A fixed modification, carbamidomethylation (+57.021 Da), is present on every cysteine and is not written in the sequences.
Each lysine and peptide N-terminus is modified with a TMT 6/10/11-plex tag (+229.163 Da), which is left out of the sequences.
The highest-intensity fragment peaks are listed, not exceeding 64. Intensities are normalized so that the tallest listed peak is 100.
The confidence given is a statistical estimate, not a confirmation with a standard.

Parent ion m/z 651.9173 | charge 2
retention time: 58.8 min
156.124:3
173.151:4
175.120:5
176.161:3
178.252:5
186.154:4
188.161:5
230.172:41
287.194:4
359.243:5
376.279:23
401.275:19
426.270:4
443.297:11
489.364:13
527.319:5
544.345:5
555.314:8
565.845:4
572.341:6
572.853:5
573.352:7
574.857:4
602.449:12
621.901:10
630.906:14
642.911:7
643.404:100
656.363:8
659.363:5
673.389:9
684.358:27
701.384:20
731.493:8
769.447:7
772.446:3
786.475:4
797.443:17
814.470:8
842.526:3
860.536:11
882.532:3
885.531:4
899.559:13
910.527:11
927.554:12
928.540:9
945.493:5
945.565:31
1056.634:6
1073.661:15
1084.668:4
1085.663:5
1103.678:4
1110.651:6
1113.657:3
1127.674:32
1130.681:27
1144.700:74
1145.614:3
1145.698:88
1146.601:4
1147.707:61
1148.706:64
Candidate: GREEILK
Chance of being right: 0.70
Not ruled out: GREELIK (prob. 0.30)
I/L variants: identical fragment masses.
Measured neutral mass: 1301.820 Da
Marked peaks, taking the likeliest candidate: 230.172 = whole tag, 287.194 = b1, 376.279 = y1, 426.270 = b2-NH3, 443.297 = b2, 489.364 = y2, 544.345 = a3, 555.314 = b3-NH3, 572.341 = b3, 602.449 = y3, 642.911 = precursor-H2O 2+, 643.404 = precursor-NH3 2+, 673.389 = a4, 684.358 = b4-NH3, 701.384 = b4, 731.493 = y4, 786.475 = a5, 797.443 = b5-NH3, 814.470 = b5, 842.526 = y5-H2O, 860.536 = y5, 899.559 = a6, 910.527 = b6-NH3, 927.554 = b6

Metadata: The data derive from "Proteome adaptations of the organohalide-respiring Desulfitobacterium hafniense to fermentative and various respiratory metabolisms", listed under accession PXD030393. The biological source of the sample is Desulfitobacterium hafniense DCB-2. Recorded for this sample: strain: DCB-2; material: cells; extract: OFF-Gel peptide fraction; fraction: 07. Protein cleavage by trypsin. Acquired on Orbitrap Fusion Lumos with HCD.